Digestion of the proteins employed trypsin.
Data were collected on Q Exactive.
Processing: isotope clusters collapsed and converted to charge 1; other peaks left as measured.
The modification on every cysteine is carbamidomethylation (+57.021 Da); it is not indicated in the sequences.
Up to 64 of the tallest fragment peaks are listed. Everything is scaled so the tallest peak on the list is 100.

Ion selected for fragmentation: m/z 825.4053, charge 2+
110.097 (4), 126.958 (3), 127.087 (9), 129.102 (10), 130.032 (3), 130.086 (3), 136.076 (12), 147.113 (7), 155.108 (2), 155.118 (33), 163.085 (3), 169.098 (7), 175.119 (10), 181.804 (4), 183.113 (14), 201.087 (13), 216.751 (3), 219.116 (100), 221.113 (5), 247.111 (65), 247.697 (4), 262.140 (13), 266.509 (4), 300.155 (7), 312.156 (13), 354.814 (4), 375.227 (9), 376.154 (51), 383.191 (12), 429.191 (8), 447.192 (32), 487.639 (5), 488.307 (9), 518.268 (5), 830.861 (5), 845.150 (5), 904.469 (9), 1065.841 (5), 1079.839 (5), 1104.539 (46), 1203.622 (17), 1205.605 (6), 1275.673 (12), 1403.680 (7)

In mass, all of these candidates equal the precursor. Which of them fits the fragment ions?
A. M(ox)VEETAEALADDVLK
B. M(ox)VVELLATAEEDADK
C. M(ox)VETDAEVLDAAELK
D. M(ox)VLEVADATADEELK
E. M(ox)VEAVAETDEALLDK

E
Matching the b and y ions to the spectrum gives 4 for A, 4 for B, 4 for C, 3 for D and 11 for E.

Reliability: 0.90
Assigned peaks: a2 219.116, b2 247.111, b3 376.154, y10 1104.539, b4 447.192, y11 1203.622, b2-64 183.113, int EA 201.087, b3-64 312.156, y2 262.140, b4-64 383.191, y1-18 129.102, y3 375.227, y4 488.307, y8 904.469, y1 147.113, y13 1403.680, int VEA 300.155, y1-17 130.086